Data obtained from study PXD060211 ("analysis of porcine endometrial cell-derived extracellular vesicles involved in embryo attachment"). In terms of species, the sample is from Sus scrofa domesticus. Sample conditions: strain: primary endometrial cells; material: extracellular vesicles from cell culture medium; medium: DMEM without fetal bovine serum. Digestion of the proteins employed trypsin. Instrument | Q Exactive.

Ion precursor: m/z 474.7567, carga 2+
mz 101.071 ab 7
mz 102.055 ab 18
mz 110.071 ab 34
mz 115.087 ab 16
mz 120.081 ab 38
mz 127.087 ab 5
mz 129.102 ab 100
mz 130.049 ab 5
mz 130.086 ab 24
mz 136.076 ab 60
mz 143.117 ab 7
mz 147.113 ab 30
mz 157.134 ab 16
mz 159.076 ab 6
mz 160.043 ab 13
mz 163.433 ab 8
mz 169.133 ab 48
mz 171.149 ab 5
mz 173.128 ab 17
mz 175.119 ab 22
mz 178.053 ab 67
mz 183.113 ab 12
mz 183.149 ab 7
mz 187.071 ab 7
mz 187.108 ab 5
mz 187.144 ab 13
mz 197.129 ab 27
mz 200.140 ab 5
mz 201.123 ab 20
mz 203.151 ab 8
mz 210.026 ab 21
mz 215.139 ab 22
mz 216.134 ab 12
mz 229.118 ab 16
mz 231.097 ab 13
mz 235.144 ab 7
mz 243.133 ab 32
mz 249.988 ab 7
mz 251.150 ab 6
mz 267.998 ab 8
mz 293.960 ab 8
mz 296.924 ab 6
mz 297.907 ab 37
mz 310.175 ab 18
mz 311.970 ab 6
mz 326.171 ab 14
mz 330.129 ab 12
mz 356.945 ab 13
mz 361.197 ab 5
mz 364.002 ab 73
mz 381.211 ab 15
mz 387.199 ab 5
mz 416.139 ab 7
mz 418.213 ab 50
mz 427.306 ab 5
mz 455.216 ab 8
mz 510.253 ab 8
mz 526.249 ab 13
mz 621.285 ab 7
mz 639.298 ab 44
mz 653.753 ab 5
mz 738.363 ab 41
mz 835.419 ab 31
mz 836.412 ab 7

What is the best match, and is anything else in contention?
LPVEEAYK
ID confidence: 99%
Runners-up: -

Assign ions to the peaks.
102.055: imm(E)
129.102: y1-H2O
130.086: y1-NH3
136.076: imm(Y)
147.113: y1
183.149: a2
310.175: y2
326.171: int PVE
330.129: int EEA
381.211: y3
418.213: y7²⁺
455.216: int PVEE
510.253: y4
526.249: int PVEEA
621.285: y5-H2O
639.298: y5
738.363: y6
835.419: y7